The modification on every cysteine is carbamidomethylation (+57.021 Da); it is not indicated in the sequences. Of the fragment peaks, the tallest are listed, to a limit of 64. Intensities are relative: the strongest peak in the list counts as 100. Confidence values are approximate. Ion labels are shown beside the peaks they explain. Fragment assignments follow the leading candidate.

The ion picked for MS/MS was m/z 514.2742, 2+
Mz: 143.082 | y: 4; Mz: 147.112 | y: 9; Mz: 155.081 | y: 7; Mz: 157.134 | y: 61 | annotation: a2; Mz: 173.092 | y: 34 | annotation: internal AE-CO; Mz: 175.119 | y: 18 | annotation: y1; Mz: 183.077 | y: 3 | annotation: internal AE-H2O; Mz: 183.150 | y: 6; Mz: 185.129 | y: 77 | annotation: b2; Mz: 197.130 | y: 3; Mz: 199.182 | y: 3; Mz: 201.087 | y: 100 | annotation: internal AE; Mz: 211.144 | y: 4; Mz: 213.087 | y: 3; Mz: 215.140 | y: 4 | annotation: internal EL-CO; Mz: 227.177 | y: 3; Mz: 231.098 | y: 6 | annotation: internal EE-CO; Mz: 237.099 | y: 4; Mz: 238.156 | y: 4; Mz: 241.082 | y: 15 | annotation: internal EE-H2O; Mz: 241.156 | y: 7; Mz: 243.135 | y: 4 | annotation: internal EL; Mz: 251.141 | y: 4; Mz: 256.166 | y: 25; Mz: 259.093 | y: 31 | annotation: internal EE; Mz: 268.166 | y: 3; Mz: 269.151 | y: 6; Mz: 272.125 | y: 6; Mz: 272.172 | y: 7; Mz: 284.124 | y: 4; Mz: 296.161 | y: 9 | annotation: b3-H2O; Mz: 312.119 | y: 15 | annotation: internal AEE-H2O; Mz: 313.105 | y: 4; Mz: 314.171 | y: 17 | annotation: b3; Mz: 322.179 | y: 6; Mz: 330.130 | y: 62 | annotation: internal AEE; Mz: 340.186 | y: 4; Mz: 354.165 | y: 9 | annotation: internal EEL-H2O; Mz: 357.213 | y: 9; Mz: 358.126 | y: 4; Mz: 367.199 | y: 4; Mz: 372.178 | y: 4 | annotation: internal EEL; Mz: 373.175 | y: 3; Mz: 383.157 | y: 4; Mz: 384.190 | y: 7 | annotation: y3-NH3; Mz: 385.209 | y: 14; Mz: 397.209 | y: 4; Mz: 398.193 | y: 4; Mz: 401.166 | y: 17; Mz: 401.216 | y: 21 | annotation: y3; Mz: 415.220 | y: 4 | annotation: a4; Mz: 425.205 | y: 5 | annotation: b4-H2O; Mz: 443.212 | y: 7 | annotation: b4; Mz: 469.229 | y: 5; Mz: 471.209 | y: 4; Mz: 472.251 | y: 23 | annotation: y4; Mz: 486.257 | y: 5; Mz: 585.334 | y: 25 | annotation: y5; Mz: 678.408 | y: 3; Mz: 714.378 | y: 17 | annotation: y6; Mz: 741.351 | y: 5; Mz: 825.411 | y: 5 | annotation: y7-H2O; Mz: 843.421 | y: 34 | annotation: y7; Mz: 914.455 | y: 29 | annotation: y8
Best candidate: IAEELAPER (0.99)
Calculated mass: 1026.5346 Da
Error: -0.7 ppm
Intensity explained: 76%
Bond coverage: 7 of 8
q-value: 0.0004
Neutral mass: 1026.534 Da
Termini: one end was not made by the enzyme

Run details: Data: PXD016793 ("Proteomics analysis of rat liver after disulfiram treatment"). The sample was sourced from Rattus norvegicus. Conditions of this sample: strain: Sprague-Dawley; material: liver; treatment: none (standard diet alone); dose: 0 mg/kg body weight; medium: standard diet; time: 12 weeks. The proteins were cleaved with trypsin. Recorded with HCD fragmentation (instrument: Q Exactive).